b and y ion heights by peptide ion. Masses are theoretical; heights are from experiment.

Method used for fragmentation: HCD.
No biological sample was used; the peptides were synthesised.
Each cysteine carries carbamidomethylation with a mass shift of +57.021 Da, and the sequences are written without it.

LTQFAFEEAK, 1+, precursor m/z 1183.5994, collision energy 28
m=623.30 h=100 "y_5"
m=476.24 h=63 "y_4"
m=694.34 h=61 "y_6"
m=841.41 h=51 "y_7"
m=561.30 h=44 "b_5"
m=966.46 h=31 "b_8"
m=490.27 h=30 "b_4"
m=837.41 h=30 "b_7"
m=708.37 h=27 "b_6"
m=343.20 h=25 "b_3"
m=969.47 h=22 "y_8"
m=1037.49 h=18 "b_9"
m=347.19 h=14 "y_3"
m=218.15 h=13 "y_2"
m=1070.52 h=13 "y_9"
m=147.11 h=4 "y_1"
m=215.14 h=3 "b_2"

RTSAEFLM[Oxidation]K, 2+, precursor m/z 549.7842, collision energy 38
m=692.34 h=100 "b_6"
m=545.27 h=89 "b_5"
m=805.42 h=55 "b_7"
m=147.11 h=22 "y_1"
m=294.15 h=20 "y_2"
m=416.23 h=8 "b_4"
m=407.23 h=3 "y_3"
m=952.46 h=3 "b_8"
m=273.14 h=1 "b_5^2"
m=345.19 h=1 "b_3"
m=346.67 h=1 "b_6^2"

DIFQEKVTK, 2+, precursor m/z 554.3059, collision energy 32
m=440.25 h=100 "y_7^2"
m=879.49 h=96 "y_7"
m=229.12 h=48 "b_2"
m=732.43 h=45 "y_6"
m=604.37 h=37 "y_5"
m=248.16 h=23 "y_2"
m=147.11 h=21 "y_1"
m=475.32 h=17 "y_4"
m=860.45 h=12 "b_7"
m=347.23 h=11 "y_3"
m=496.79 h=11 "y_8^2"
m=376.19 h=7 "b_3"
m=961.50 h=6 "b_8"
m=761.38 h=5 "b_6"
m=504.25 h=4 "b_4"
m=633.29 h=4 "b_5"
m=366.72 h=3 "y_6^2"

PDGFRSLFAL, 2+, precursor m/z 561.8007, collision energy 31
m=1025.54 h=100 "y_9"
m=773.39 h=52 "b_7"
m=460.73 h=38 "b_8^2"
m=920.46 h=34 "b_8"
m=496.25 h=26 "b_9^2"
m=132.10 h=25 "y_1"
m=387.20 h=25 "b_7^2"
m=910.51 h=25 "y_8"
m=203.14 h=23 "y_2"
m=991.50 h=23 "b_9"
m=213.09 h=14 "b_2"
m=573.28 h=10 "b_5"

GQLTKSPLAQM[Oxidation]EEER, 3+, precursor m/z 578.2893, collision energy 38
m=186.09 h=100 "b_2"
m=562.25 h=49 "y_4"
m=304.16 h=44 "y_2"
m=709.28 h=38 "y_5"
m=175.12 h=33 "y_1"
m=433.20 h=28 "y_3"
m=908.38 h=26 "y_7"
m=1118.51 h=24 "y_9"
m=615.35 h=23 "b_6"
m=837.34 h=19 "y_6"
m=299.17 h=18 "b_3"
m=559.76 h=14 "y_9^2"
m=1205.55 h=13 "y_10"
m=825.48 h=10 "b_8"
m=400.22 h=9 "b_4"
m=356.70 h=8 "b_7^2"
m=896.52 h=5 "b_9"
m=1021.46 h=5 "y_8"
m=528.31 h=4 "b_5"
m=667.32 h=4 "y_11^2"
m=603.28 h=3 "y_10^2"
m=712.40 h=3 "b_7"
m=355.14 h=2 "y_5^2"
m=419.17 h=2 "y_6^2"
m=717.85 h=2 "y_12^2"

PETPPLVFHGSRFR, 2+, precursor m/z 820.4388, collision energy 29
m=656.87 h=100 "y_11^2"
m=707.39 h=79 "y_12^2"
m=227.10 h=13 "b_2"
m=328.15 h=11 "b_3"
m=175.12 h=10 "y_1"
m=906.47 h=9 "y_7"
m=1312.73 h=9 "y_11"
m=1215.67 h=8 "y_10"
m=771.91 h=6 "y_13^2"
m=608.34 h=5 "y_10^2"
m=622.34 h=5 "y_5"
m=759.40 h=5 "y_6"
m=1005.54 h=5 "y_8"
m=322.19 h=4 "y_2"
m=734.41 h=4 "b_7"
m=635.34 h=3 "b_6"
m=881.48 h=2 "b_8"
m=1465.76 h=2 "b_13"

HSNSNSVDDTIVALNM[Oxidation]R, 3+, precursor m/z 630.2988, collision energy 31
m=719.39 h=100 "y_6"
m=620.32 h=74 "y_5"
m=549.28 h=44 "y_4"
m=1057.42 h=41 "b_10"
m=529.21 h=31 "b_10^2"
m=627.25 h=29 "b_6"
m=436.20 h=25 "y_3"
m=726.32 h=25 "b_7"
m=956.37 h=23 "b_9"
m=841.34 h=18 "b_8"
m=1170.50 h=15 "b_11"
m=832.47 h=14 "y_7"
m=540.22 h=12 "b_5"
m=175.12 h=9 "y_1"
m=225.10 h=6 "b_2"
m=360.20 h=6 "y_6^2"
m=363.66 h=6 "b_7^2"
m=1163.57 h=6 "y_10"
m=314.13 h=5 "b_6^2"
m=322.15 h=4 "y_2"
m=426.17 h=4 "b_4"
m=933.52 h=4 "y_8"
m=1048.55 h=4 "y_9"
m=310.66 h=3 "y_5^2"
m=421.18 h=3 "b_8^2"
m=478.69 h=3 "b_9^2"
m=270.61 h=2 "b_5^2"
m=339.14 h=2 "b_3"
m=675.34 h=2 "y_12^2"

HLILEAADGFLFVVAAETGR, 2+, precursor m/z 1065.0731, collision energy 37
m=251.15 h=100 "b_2"
m=1266.68 h=52 "y_12"
m=175.12 h=40 "y_1"
m=364.23 h=33 "b_3"
m=1523.79 h=23 "y_15"
m=333.19 h=18 "y_3"
m=1765.91 h=17 "y_17"
m=1452.75 h=13 "y_14"
m=1381.71 h=12 "y_13"
m=604.30 h=9 "y_6"
m=1652.83 h=9 "y_16"
m=1879.00 h=9 "y_18"
m=533.27 h=8 "y_5"
m=703.37 h=8 "y_7"
m=949.51 h=8 "y_9"
m=477.32 h=7 "b_4"
m=802.44 h=6 "y_8"
m=1209.66 h=6 "y_11"
m=606.36 h=5 "b_5"
m=232.14 h=4 "y_2"

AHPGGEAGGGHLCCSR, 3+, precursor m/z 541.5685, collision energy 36
m=209.10 h=100 "b_2"
m=707.80 h=36 "y_14^2"
m=1003.42 h=36 "y_9"
m=582.21 h=25 "y_4"
m=695.30 h=25 "y_5"
m=659.27 h=22 "y_13^2"
m=1074.46 h=22 "y_10"
m=537.73 h=15 "y_10^2"
m=946.40 h=13 "y_8"
m=1317.54 h=11 "y_13"
m=502.21 h=10 "y_9^2"
m=630.76 h=10 "y_12^2"
m=832.36 h=9 "y_6"
m=889.38 h=8 "y_7"
m=416.68 h=6 "y_6^2"
m=422.18 h=6 "y_3"
m=175.12 h=5 "y_1"
m=1260.52 h=5 "y_12"
m=262.15 h=4 "y_2"
m=473.70 h=4 "y_8^2"
m=1203.50 h=3 "y_11"
m=445.19 h=2 "y_7^2"
m=602.25 h=2 "y_11^2"
m=791.34 h=1 "b_10"

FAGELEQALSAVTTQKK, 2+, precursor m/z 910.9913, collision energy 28
m=862.50 h=100 "y_8"
m=1303.72 h=86 "y_12"
m=1046.62 h=83 "y_10"
m=975.58 h=79 "y_9"
m=1174.68 h=70 "y_11"
m=801.94 h=65 "y_15^2"
m=605.36 h=56 "y_5"
m=405.18 h=39 "b_4"
m=1416.81 h=32 "y_13"
m=846.40 h=30 "b_8"
m=504.31 h=25 "y_4"
m=518.26 h=25 "b_5"
m=704.43 h=24 "y_6"
m=219.11 h=21 "b_2"
m=647.30 h=21 "b_6"
m=959.48 h=21 "b_9"
m=275.21 h=20 "y_2"
m=708.91 h=20 "y_13^2"
m=276.13 h=18 "b_3"
m=837.46 h=18 "y_16^2"
m=1602.87 h=17 "y_15"
m=147.11 h=14 "y_1"
m=773.43 h=13 "y_14^2"
m=1216.62 h=12 "b_12"
m=652.36 h=11 "y_12^2"
m=403.27 h=10 "y_3"
m=1117.55 h=10 "b_11"